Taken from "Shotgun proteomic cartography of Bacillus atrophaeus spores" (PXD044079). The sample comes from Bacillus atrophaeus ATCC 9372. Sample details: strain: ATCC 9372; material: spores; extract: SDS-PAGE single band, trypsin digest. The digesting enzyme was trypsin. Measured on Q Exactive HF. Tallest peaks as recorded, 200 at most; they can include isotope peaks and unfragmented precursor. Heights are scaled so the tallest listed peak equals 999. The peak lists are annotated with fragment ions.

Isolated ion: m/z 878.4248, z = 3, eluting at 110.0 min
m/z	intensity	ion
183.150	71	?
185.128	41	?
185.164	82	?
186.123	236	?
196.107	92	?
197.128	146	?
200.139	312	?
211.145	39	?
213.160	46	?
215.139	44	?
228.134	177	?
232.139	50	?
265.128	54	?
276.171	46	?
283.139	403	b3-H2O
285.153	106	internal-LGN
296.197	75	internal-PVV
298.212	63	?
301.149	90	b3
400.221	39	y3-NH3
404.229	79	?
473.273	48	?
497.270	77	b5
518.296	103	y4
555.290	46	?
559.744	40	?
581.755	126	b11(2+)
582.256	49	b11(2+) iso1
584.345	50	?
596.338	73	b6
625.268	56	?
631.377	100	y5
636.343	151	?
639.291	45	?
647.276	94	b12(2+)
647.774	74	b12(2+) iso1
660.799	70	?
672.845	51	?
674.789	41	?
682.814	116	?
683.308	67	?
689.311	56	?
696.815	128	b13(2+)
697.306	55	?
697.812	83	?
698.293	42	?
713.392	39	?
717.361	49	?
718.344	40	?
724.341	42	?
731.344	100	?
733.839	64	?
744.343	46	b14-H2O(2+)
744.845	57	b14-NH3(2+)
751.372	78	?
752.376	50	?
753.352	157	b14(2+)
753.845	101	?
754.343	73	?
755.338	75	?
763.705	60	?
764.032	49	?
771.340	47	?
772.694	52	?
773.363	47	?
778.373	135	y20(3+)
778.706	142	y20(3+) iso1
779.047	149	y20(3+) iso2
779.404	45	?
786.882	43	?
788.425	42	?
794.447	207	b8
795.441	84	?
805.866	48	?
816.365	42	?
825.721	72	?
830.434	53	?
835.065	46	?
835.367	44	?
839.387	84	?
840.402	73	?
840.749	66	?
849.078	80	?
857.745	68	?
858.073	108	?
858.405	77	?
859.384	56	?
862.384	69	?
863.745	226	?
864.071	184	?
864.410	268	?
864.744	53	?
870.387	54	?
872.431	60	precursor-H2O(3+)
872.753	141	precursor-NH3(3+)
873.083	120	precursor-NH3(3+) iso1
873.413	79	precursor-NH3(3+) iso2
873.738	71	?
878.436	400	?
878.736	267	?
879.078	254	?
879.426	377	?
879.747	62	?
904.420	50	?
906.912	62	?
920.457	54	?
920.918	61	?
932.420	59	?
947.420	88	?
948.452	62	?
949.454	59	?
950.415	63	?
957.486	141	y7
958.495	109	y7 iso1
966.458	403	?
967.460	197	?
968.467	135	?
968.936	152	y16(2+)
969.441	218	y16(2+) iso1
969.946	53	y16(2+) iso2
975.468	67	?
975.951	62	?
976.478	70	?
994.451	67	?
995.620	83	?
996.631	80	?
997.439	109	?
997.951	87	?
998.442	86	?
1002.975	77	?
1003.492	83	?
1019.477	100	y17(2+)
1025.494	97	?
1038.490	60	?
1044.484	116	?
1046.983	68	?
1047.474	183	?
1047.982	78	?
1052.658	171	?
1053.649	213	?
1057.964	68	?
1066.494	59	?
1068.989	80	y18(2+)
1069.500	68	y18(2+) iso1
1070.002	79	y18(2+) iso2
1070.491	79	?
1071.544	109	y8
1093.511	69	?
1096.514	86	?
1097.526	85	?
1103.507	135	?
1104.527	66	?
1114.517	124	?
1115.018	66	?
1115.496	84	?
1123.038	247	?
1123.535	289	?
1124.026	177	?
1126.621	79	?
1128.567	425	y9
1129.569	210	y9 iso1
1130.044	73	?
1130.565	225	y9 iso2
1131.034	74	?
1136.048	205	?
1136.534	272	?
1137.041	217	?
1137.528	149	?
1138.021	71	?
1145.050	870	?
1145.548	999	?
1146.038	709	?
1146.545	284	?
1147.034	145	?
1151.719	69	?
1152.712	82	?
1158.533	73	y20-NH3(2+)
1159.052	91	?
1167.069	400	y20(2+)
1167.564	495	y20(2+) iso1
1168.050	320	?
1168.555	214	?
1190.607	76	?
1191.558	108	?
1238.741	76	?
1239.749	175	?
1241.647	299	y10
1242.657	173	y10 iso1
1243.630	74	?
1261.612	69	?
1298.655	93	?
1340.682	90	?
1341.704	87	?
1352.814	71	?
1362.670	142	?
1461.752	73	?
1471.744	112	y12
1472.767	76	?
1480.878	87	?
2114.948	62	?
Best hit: DGKPVVTPSQDMVLGNYYLTLER, carrying a calcium ion in place of two protons (+37.947 Da) at an undetermined site
Chance of being right: 0.90
Species: Bacillus atrophaeus